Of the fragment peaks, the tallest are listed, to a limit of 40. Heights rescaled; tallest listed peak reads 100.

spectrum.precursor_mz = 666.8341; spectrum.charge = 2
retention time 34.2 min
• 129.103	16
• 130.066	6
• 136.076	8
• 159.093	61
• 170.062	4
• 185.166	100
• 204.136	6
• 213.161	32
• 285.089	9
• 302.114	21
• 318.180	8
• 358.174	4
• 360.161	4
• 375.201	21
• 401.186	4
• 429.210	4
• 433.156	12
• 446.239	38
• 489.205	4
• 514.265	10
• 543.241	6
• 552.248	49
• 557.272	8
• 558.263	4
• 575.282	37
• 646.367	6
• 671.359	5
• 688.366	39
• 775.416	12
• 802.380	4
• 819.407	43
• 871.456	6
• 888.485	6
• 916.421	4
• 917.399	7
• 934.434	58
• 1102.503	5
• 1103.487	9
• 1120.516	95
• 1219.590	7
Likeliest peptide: LVWDMLEAGNGK, 0.90
Mods: none
Chemical formula: C59H93N15O18S
Monoisotopic mass: 1331.6544 Da
Precursor error: -0.5 ppm
From protein: Tryptophan--tRNA ligase (trpS, A0A4P6HIJ7)
Assignments: y1-18 (129.10); imm W (159.09); a2 (185.17); y2 (204.14); b2 (213.16); internal-WD (302.11); y3 (318.18); y4-17 (358.17); internal-DML (360.16); y4 (375.20); internal-VWD (401.19); y5-17 (429.21); internal-WDM (433.16); y5 (446.24); internal-DMLE (489.21); b4 (514.27); y10-17^2 (552.25); y6-18 (557.27); y6 (575.28); y7 (688.37); y8-17 (802.38); y8 (819.41); y9-18 (916.42); y9 (934.43); y10-18 (1102.50); y10-17 (1103.49); y10 (1120.52); y11 (1219.59)

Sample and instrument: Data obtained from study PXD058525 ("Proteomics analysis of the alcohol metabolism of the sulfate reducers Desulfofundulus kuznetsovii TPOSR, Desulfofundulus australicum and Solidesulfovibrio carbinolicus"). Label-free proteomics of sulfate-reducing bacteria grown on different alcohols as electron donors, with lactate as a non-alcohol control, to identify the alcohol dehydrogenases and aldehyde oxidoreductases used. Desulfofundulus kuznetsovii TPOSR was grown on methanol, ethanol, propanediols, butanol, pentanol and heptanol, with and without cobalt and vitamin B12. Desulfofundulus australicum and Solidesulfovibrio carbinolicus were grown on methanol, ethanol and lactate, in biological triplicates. Sample details: material: cells; genotype: wild type; treatment: electron donor: ethanol; dose: 20 mM; medium: sulfate basal medium with cobalt and vitamin B12; time: mid-exponential phase. Digestion: trypsin. Instrument: Orbitrap Exploris 480; fragmentation: HCD.